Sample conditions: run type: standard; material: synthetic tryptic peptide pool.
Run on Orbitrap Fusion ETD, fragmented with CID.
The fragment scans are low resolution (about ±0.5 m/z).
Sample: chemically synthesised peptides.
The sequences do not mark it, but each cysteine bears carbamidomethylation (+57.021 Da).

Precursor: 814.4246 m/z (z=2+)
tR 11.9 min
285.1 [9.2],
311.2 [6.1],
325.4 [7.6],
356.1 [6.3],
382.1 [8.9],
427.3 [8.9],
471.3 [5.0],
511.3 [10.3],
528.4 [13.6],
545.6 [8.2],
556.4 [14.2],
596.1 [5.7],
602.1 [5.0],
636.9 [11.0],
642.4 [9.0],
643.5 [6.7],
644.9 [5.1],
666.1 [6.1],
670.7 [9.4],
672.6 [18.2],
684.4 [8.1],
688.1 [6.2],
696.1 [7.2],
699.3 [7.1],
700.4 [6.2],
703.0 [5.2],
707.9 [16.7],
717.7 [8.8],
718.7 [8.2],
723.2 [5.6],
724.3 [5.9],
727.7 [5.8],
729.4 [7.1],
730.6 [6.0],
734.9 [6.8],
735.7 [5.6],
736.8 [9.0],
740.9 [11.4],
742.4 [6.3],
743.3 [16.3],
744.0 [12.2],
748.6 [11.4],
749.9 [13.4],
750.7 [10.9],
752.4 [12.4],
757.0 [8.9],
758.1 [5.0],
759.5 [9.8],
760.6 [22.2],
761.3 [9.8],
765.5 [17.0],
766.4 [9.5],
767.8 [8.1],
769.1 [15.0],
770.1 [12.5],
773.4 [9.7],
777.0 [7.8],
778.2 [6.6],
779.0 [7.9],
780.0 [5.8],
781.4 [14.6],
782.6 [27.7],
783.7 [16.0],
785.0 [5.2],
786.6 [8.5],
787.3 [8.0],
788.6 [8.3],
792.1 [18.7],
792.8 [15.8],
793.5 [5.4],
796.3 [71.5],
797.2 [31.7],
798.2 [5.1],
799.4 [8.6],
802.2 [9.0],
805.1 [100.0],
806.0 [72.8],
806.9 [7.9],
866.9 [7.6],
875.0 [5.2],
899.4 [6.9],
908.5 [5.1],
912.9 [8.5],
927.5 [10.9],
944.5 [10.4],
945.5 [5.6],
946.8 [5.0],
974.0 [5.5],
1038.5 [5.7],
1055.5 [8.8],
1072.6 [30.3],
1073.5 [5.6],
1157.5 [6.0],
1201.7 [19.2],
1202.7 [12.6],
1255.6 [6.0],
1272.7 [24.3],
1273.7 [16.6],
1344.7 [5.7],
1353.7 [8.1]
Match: AAAAAAEQQSSNGPVKK (confident)
Theoretical neutral mass: 1626.8325 Da | Mass error: +1.3 ppm | Matched intensity: 34% | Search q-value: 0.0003 | Precursor neutral mass: 1626.835 Da | Peptide ends: one end was not made by the enzyme | Order not shown by the fragments: Q9-S10, P14-V15
Assignments: 471.3: y4, 528.4: y5, 642.4: y6, 729.4: y7, 944.5: y9, 1072.6: y10, 1201.7: y11, 1272.7: y12, 636.9: y12++, 672.6: y13++, 707.9: y14++, 779.0: y16++, 285.1: b4, 356.1: b5, 427.3: b6, 556.4: b7, 684.4: b8, 899.4: b10, 1157.5: b13, 1353.7: b15, 511.3: y5-NH3, 927.5: y9-NH3, 1255.6: y12-NH3, 805.1: p-H2O++, 945.5: y9 iso1, 1073.5: y10 iso1, 1202.7: y11 iso1, 1273.7: y12 iso1